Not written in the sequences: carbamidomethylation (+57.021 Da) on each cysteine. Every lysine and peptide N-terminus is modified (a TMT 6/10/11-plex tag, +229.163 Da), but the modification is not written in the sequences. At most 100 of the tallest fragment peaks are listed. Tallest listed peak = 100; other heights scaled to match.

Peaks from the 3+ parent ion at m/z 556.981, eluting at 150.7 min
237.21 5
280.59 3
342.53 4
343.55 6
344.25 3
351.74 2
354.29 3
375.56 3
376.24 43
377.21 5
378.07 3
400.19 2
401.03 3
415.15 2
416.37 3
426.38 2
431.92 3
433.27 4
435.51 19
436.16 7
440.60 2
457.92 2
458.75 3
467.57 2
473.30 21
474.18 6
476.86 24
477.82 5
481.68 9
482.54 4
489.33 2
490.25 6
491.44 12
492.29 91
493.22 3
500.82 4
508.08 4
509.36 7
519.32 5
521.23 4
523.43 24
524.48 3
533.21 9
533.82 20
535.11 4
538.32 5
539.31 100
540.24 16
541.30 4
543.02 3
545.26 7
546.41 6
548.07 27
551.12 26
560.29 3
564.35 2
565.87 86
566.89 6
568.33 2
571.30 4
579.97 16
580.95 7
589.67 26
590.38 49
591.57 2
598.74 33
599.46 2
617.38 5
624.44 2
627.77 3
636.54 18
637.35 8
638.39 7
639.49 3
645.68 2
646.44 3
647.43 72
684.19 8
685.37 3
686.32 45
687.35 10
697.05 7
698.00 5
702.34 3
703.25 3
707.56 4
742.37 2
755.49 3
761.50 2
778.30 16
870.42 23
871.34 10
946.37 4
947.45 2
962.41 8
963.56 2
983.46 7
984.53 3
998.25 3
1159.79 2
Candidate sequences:
* DPEIADLFYK 99%
Molecular formula: C73[13C]8H123N13[15N]2O22; Backbone bonds with an ion: 6 of 9; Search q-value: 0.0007; Protein: Serine/threonine-protein kinase TAO3 (TAOK3, Q9H2K8); Position in protein: 8-17; Species: Homo sapiens; Neutral mass: 1667.921 Da
Peak annotations: y1 = 376.24, y1 iso1 = 377.21, b6^2 = 435.51, b7^2 = 492.29, y2 = 539.31, y2 iso1 = 540.24, p-H2O^3 = 551.12, b8^2 = 565.87, b3 = 571.30, b9^2 = 647.43, y3 = 686.32, y3 iso1 = 687.35, b5 = 755.49, b6 = 870.42, b6 iso1 = 871.34, b7 = 983.46, b7 iso1 = 984.53

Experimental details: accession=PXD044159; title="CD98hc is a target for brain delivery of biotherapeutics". Material from Homo sapiens was analysed. Enzyme used for proteolysis: trypsin. MS instrument: Orbitrap Fusion | fragmentation: CID. The fragment scans are low resolution (about ±0.5 m/z).